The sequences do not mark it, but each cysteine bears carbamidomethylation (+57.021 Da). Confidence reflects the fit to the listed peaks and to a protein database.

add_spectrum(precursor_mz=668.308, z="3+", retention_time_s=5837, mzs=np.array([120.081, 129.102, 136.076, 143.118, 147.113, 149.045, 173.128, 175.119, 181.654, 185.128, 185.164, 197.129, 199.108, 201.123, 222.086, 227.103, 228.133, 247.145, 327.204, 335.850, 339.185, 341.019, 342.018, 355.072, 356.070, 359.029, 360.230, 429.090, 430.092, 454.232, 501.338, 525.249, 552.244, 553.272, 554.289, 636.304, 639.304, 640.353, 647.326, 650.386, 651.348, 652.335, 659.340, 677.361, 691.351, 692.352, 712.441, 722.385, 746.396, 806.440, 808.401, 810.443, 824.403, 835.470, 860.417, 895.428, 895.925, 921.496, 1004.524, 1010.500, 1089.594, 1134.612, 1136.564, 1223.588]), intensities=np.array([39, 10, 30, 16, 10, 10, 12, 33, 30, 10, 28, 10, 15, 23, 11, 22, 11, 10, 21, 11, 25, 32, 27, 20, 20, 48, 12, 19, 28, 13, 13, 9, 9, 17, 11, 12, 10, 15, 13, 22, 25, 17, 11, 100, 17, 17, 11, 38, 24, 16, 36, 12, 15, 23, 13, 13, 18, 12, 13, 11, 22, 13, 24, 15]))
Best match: VFIM[Oxidation]GDCDQLMPEYLR (high, 90%)
Mods: oxidation on M4
Elemental formula: C87H135N21O27S3
Calculated monoisotopic mass: 2001.8998 Da
Matched intensity: 24%
Cleavages seen: 6 of 15
Residues the ladder does not order: V1-F2, M4-Q9, P12-L15
Interpreted peaks:
120.081  imm(F)
136.076  imm(Y)
175.119  y1+
247.145  b2+
339.185  y5++
360.230  b3+
677.361  y5+
808.401  y6+
921.496  y7+
Further peaks fit a co-eluting peptide: LSDDALAFLSER [z=2] - b2+ 201.123, y5+ 651.348, y6+ 722.385, y7+ 835.470, y10+ 1136.564, y11+ 1223.588

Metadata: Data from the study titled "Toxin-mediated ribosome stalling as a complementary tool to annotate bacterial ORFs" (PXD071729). Source species: Mycobacterium tuberculosis H37Rv. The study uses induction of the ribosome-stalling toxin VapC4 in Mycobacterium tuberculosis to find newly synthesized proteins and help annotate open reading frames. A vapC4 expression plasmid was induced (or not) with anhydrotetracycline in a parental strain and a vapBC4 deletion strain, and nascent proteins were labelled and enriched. Enzymatic digestion was performed using trypsin. Instrument of acquisition: Orbitrap Eclipse.